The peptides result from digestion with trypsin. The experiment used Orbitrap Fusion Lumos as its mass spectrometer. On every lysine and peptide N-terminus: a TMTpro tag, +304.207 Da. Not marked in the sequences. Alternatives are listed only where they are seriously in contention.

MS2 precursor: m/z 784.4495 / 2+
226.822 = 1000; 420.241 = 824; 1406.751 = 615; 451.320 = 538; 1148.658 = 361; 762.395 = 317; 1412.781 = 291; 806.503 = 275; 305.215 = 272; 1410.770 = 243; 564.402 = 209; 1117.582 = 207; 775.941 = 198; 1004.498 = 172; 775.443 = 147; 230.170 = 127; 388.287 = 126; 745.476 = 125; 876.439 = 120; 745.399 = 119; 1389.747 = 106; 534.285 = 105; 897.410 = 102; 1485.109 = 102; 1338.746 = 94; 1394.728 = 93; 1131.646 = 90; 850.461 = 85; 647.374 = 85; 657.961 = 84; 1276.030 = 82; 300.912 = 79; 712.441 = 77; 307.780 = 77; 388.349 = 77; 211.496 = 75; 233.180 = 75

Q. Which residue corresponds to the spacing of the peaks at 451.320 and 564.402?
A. Gap of 113.082 observed, consistent with residue mass 113.084 for leucine or isoleucine (L/I).

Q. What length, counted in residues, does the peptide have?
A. Residue count: 8.

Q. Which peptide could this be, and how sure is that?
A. N(deam)NIDNQIK (99%)

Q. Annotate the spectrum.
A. 451.320 = y1; 564.402 = y2; 806.503 = y4; 1148.658 = y7; 420.241 = b1; 534.285 = b2; 647.374 = b3; 762.395 = b4; 876.439 = b5; 1004.498 = b6; 1117.582 = b7; 775.443 = precursor-18^2; 775.941 = precursor-17^2; 305.215 = intact tag

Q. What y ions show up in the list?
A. y1, y2, y4 and y7.

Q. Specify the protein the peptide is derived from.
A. Uncharacterized protein (Bd1584, Q6MMP2), residues 110 to 117.

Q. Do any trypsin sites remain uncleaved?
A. No site was missed.